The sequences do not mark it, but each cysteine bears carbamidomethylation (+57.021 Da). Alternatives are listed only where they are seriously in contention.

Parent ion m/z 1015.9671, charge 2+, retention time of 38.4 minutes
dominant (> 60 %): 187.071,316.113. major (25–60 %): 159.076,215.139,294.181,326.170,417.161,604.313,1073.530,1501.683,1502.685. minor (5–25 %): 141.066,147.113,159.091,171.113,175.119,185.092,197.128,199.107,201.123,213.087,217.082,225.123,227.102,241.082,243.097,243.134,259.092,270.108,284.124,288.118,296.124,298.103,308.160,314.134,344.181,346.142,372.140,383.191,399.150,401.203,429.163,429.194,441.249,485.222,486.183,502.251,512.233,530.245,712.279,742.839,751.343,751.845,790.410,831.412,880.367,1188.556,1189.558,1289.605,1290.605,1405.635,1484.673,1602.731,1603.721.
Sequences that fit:
- GEEITPDTN[Deamidated]GPESVYFFK: 0.99
Mods: deamidation on N9 | Error: +2.0 ppm | Backbone bonds with an ion: 12 of 17 | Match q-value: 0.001
Fragment annotation: b2 at 187.071, b3 at 316.113, y13 isotope at 1502.685, y9 at 1073.530, a2 at 159.076, int(IT) at 215.139, y13 at 1501.683, int(EIT-H2O) at 326.170, y4 at 604.313, y2 at 294.181, a3 at 288.118, int(TPD) at 314.134, b5 at 530.245, int(PD) at 213.087, y3 at 441.249, int(EE) at 259.092, y11 isotope at 1290.605, int(N[Deamidated]GPE) at 399.150, y11 at 1289.605, y1 at 147.113, y10 isotope at 1189.558, int(IT-H2O) at 197.128, int(PE) at 227.102, y10 at 1188.556, int(N[Deamidated]GP) at 270.108, int(EI) at 243.134, b4 at 429.194, int(PDTN[Deamidated]) at 429.163, a4 at 401.203, int(TPD-H2O) at 296.124, a5 at 502.251, y6 at 790.410, y13-NH3++ at 742.839, b3-H2O at 298.103, int(EE-H2O) at 241.082, int(TP) at 199.107, int(EIT) at 344.181, int(PD-CO) at 185.092, y13++ at 751.343, b5-H2O at 512.233, int(EI-H2O) at 225.123, int(GPE) at 284.124, int(DT) at 217.082, int(TP-CO) at 171.113, y14 at 1602.731, int(PDTN[Deamidated]G) at 486.183

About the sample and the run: The proteins were cleaved with trypsin. Mass spectrometer: Q Exactive. Fragmentation method: HCD.